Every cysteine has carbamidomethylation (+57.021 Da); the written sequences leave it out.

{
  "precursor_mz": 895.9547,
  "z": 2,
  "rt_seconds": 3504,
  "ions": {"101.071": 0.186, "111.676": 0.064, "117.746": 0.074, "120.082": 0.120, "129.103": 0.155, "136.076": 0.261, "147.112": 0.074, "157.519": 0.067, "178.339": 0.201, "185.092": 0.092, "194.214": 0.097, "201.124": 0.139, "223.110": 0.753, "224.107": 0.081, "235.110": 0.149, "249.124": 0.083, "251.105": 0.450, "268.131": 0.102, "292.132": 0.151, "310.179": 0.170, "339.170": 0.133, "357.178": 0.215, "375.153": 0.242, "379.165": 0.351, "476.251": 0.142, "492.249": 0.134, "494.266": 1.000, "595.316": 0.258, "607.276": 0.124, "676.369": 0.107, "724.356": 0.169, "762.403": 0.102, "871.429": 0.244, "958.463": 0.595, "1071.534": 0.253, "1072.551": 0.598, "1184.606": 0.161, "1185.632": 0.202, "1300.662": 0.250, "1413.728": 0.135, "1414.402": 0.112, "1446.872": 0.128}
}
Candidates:
#1 SYQLDILSFETPSYK (confidence 99%)
Modified residues: none
Molecular formula: C83H123N17O27
Monoisotopic mass: 1789.8774 Da
Cleavages seen: 12 of 14
Precursor neutral mass: 1789.895 Da
Peak identities: 147.112 = y1+, 310.179 = y2+, 494.266 = y4+, 595.316 = y5+, 724.356 = y6+, 871.429 = y7+, 958.463 = y8+, 1071.534 = y9+, 251.105 = b2+, 379.165 = b3+, 492.249 = b4+, 607.276 = b5+, 129.103 = y1-H2O+, 476.251 = y4-H2O+, 762.403 = y13-NH3++, 223.110 = a2+, 185.092 = PS internal, 201.124 = LS internal, 235.110 = SF internal, 292.132 = YQ internal, 357.178 = QLD internal, 101.071 = Imm-Q, 120.082 = Imm-F, 136.076 = Imm-Y

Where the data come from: enzyme=trypsin. Instrument: Orbitrap Fusion Lumos (fragmentation by HCD).